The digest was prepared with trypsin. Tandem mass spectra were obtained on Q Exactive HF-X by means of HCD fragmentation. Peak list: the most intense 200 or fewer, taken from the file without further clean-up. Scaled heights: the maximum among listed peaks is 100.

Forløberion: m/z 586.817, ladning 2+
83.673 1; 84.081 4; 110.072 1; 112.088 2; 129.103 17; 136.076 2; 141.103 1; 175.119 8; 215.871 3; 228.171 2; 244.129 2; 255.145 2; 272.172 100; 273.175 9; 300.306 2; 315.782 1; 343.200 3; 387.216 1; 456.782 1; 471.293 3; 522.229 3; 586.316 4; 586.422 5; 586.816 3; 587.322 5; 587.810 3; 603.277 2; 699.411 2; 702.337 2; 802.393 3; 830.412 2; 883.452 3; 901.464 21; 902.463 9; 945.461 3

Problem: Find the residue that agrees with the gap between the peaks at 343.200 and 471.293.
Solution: That is a gap of 128.093, so it matches lysine (K) (residue mass 128.095).

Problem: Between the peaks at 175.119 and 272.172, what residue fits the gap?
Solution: The spacing of 97.053 matches proline (P), whose residue mass is 97.053.

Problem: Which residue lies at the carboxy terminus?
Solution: R, that is, arginine.

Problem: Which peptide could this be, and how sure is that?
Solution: VKDKVESDPR
Certainty: confident

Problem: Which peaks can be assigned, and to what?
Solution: y1 (175.119), y2 (272.172), y5 (603.277), y6 (702.337), y8 (945.461), b2 (228.171), b3 (343.200), b4 (471.293), b6 (699.411), b8 (901.464), y2-17 (255.145), b8-18 (883.452), prec(2+) (586.816), int. KD (244.129), imm(K-17) (84.081), imm(R-17) (112.088), y2 iso1 (273.175), b8 iso1 (902.463)

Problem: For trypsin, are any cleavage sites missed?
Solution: The missed-cleavage count is 2, with no cut after K2 and K4.